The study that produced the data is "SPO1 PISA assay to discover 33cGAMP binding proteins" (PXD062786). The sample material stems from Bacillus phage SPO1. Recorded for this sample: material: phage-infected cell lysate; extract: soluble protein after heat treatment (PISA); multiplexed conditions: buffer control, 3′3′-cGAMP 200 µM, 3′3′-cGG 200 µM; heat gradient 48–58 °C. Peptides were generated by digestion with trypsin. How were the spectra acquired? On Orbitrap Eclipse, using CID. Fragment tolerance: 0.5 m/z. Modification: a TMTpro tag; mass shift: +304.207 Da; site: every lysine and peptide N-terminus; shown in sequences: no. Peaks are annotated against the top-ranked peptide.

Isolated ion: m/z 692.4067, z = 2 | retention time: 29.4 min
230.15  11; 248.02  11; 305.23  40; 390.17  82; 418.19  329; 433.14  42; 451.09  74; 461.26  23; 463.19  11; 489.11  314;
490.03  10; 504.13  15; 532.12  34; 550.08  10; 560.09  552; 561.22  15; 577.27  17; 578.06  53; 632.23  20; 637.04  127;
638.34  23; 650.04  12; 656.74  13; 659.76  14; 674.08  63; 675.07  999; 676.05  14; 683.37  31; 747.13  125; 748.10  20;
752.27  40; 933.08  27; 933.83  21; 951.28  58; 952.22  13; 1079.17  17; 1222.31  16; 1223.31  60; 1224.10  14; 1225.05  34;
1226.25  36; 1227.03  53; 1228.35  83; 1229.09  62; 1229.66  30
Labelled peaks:
y(1)+: 451.09
y(2)-H2O+: 532.12
y(3)+: 637.04
parent-H2O++: 683.37
b(4)+: 747.13
b(4)+ iso1: 748.10
y(4)+: 752.27
y(6)+: 951.28
y(6)+ iso1: 952.22
Suggested sequence: QAQDSVK, probability 90%
Molecular formula: C47[13C]14H104N12[15N]4O19
Order not shown by the fragments: A2-Q3, S5-V6